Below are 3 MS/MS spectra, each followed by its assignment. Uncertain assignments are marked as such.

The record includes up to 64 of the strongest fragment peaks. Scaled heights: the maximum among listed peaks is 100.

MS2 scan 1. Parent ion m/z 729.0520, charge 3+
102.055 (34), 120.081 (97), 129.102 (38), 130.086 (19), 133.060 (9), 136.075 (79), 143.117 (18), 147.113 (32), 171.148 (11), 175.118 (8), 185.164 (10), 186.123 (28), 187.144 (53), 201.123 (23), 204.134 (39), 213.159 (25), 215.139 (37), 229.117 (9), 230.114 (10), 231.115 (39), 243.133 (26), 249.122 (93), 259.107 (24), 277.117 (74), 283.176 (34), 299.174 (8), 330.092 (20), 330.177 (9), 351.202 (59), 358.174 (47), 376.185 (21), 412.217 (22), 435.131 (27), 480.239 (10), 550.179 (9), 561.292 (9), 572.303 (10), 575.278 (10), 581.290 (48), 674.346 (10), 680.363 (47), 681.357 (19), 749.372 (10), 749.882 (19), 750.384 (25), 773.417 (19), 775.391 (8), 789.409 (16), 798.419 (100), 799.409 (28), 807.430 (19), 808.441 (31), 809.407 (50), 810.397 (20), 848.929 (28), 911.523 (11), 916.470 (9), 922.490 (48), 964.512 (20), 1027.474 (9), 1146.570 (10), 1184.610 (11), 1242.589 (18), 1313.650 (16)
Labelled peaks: [(147.113, "y1"), (204.134, "y2"), (351.202, "y3"), (480.239, "y4"), (581.290, "y5"), (680.363, "y6"), (809.407, "y7"), (922.490, "y8"), (1184.610, "y10"), (1313.650, "y11"), (749.882, "y12 2+"), (798.419, "y13 2+"), (848.929, "y14 2+"), (277.117, "b2"), (376.185, "b3"), (129.102, "y1-H2O"), (130.086, "y1-NH3"), (186.123, "y2-H2O"), (789.409, "y13-H2O 2+"), (259.107, "b2-H2O"), (358.174, "b3-H2O"), (572.303, "b5-H2O"), (1146.570, "b9-H2O"), (102.055, "a1"), (249.122, "a2"), (185.164, "int(VL-CO)"), (187.144, "int(LT-CO)"), (201.123, "int(VT)"), (213.159, "int(VL)"), (215.139, "int(LT)"), (229.117, "int(EV)"), (243.133, "int(LE)"), (283.176, "int(PK[+57.0215])"), (412.217, "int(PK[+57.0215]E)"), (575.278, "int(PK[+57.0215]EY)"), (674.346, "int(PK[+57.0215]EYV)"), (120.081, "immonium F"), (136.075, "immonium Y"), (750.384, "y12 2+ M+1")]
Candidate peptides:
#1 EFVLTPK[+57.0215]EYVLEVTEFGK | 0.65
#2 EFVLTPKE[+57.0215]YVLEVTEFGK | 0.20
Too few site-determining ions to place the modification firmly.
Protein match: Cathepsin D (ctsD, O76856)

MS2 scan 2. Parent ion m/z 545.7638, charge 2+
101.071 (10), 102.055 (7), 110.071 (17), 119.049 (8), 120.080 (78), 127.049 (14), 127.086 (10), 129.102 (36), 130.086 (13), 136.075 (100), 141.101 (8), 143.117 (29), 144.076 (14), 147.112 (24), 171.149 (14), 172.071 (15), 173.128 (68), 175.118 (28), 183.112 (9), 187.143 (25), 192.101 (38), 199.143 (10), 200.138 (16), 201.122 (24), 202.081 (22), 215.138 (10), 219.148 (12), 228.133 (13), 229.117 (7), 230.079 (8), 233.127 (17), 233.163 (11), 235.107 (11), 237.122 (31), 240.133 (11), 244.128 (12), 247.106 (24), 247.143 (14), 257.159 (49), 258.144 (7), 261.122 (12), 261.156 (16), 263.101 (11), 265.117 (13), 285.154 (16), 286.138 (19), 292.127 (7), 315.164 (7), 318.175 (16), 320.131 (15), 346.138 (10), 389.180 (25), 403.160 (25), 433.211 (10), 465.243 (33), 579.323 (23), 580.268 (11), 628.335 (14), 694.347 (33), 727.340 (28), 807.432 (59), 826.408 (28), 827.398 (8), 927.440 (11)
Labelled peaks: [(147.112, "y1"), (261.156, "y2"), (318.175, "y3"), (465.243, "y4"), (233.127, "y4 2+"), (580.268, "y5"), (727.340, "y6"), (826.408, "y7"), (927.440, "y8"), (265.117, "b2"), (129.102, "y1-H2O"), (130.086, "y1-NH3"), (244.128, "y2-NH3"), (247.106, "b2-H2O"), (237.122, "a2"), (120.080, "immonium F"), (136.075, "immonium Y")]
Candidate peptides:
#1 YTVFDFGNK | 0.99
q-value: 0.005; Protein match: Cathepsin D (ctsD, O76856); Peptide ends: one end was not made by the enzyme

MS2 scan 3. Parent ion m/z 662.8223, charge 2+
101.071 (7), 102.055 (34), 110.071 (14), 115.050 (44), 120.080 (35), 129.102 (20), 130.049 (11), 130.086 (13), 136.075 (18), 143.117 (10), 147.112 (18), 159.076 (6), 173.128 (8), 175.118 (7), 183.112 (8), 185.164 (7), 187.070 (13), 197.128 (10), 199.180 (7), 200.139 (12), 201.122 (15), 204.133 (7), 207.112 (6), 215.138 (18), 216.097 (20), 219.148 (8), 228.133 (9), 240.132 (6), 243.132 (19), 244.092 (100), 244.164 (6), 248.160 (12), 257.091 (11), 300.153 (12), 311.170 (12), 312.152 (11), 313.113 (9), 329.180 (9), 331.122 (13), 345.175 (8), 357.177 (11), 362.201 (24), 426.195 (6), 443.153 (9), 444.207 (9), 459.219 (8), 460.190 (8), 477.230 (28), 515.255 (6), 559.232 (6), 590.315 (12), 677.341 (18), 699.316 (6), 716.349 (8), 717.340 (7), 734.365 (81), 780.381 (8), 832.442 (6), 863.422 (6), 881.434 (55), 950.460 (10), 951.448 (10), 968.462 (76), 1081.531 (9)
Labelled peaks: [(147.112, "y1"), (248.160, "y2"), (362.201, "y3"), (477.230, "y4"), (590.315, "y5"), (677.341, "y6"), (734.365, "y7"), (881.434, "y8"), (968.462, "y9"), (115.050, "b2"), (244.092, "b3"), (357.177, "b4"), (444.207, "b5"), (129.102, "y1-H2O"), (130.086, "y1-NH3"), (345.175, "y3-NH3"), (459.219, "y4-H2O"), (716.349, "y7-H2O"), (717.340, "y7-NH3"), (863.422, "y8-H2O"), (950.460, "y9-H2O"), (951.448, "y9-NH3"), (426.195, "b5-H2O"), (216.097, "a3"), (329.180, "a4"), (159.076, "int(GE-CO)"), (173.128, "int(LS-CO)"), (183.112, "int(LS-H2O)"), (187.070, "int(GE)"), (201.122, "int(LS)"), (215.138, "int(EL-CO)"), (243.132, "int(EL)"), (300.153, "int(GEL)"), (313.113, "int(DNT-H2O)"), (331.122, "int(DNT)"), (102.055, "immonium E"), (120.080, "immonium F")]
Candidate peptides:
#1 GGELSFGSIDNTK | 0.99
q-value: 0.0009; Protein match: Cathepsin D (ctsD, O76856); Peptide ends: one end was not made by the enzyme

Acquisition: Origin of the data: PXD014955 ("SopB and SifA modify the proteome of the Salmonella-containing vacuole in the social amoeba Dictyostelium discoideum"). Organisms in this study: Dictyostelium discoideum and Salmonella enterica subsp. enterica serovar Typhimurium str. 14028S. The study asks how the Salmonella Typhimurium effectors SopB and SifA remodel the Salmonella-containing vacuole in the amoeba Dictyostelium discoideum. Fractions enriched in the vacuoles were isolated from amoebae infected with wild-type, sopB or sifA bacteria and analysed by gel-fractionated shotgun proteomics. Experimental condition: fraction: gel slice 6. Digestion was done with trypsin. MS instrument: Q Exactive | fragmentation: HCD.